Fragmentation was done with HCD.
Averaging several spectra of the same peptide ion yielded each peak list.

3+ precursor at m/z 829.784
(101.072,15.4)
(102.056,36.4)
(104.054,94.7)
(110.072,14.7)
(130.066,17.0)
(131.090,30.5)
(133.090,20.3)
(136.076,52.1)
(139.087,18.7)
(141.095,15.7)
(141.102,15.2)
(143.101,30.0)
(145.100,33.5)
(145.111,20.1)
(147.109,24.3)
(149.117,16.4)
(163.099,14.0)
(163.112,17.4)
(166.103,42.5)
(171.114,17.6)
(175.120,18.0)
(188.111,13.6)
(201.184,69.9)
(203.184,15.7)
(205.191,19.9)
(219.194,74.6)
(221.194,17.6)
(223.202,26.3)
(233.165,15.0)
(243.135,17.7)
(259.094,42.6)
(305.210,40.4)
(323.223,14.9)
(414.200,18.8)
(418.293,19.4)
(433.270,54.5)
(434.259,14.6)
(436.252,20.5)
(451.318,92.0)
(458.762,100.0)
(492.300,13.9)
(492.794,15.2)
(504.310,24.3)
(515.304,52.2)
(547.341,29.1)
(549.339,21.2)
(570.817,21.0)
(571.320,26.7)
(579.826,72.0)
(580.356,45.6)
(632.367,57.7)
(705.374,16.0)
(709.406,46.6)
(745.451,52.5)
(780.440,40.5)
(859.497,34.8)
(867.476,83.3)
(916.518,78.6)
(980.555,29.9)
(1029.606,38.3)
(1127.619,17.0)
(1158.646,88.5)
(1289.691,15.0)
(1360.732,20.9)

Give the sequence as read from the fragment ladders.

The precursor at m/z 829.784 with charge 3+ has a neutral mass of 2486.330 Da.

The y series goes from the C-terminus, and its starting value is water plus a proton (19.018):
y1 451.318: +432.300 = K(+304.21)
y2 580.356: +129.038 = E
y3 709.406: +129.050 = E
y4 780.440: +71.034 = A
y5 867.476: +87.036 = S
y6 980.555: +113.079 = L/I
y7 1127.619: +147.064 = F
From the end of the y ladder to the whole peptide (MH+): 1359.72 = a gap, left open

Starting from a proton (1.007), the b series reads from the N-terminus:
b1 433.270: +432.263 = Q with the terminal +304.21
b2 504.310: +71.040 = A
b3 632.367: +128.057 = Q
b4 745.451: +113.084 = L/I
b5 859.497: +114.046 = N
b6 916.518: +57.021 = G
b7 1029.606: +113.088 = L/I
b8 1158.646: +129.040 = E
b9 1289.691: +131.045 = M
b10 1360.732: +71.041 = A

The match is (itraq8)-QAQINGLEMAFLSAEEK(itraq8) (calculated mass 2486.330 Da). The steps do not tell L from I, so the letters chosen there are not shown by the ladders.

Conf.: 99%
Identified fragments: 104.054: immonium M; 451.318: y1; 1158.646: b8; 867.476: y5; 916.518: b6; 632.367: b3; 433.270: b1; 745.451: b4; 709.406: y3; 580.356: y2; 259.094: EE internal; 780.440: y4; 305.210: cleaved tag; 1029.606: b7; 102.056: immonium E; 859.497: b5; 980.555: y6; 504.310: b2; 1360.732: b10; 414.200: NGLE internal; 243.135: LE internal; 171.114: GL internal; 1127.619: y7; 101.072: immonium Q; 1289.691: b9